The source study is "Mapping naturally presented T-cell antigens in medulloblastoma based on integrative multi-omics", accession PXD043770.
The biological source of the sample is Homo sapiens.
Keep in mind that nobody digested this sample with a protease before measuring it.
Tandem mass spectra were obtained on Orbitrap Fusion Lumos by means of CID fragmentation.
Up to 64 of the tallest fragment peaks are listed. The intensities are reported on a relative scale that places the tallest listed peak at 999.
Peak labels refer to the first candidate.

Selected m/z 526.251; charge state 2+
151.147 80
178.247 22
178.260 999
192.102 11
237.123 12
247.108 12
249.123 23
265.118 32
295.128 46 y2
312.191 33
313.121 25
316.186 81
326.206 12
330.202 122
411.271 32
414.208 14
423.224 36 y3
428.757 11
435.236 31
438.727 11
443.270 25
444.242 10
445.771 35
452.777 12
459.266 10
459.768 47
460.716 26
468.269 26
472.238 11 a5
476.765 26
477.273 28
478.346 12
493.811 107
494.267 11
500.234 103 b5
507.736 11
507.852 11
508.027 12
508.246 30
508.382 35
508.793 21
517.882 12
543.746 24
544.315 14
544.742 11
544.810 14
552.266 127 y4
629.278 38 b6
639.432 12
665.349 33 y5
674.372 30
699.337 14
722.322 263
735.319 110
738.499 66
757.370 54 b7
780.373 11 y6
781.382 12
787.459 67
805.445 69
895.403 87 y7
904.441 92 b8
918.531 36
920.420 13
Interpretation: GVDDIEKFE
Conf.: 99%
Runners-up: none found
Modifications: none
Calculated mass: 1050.4870 Da
Taxon: Homo sapiens
Order taken from the database: G1-V2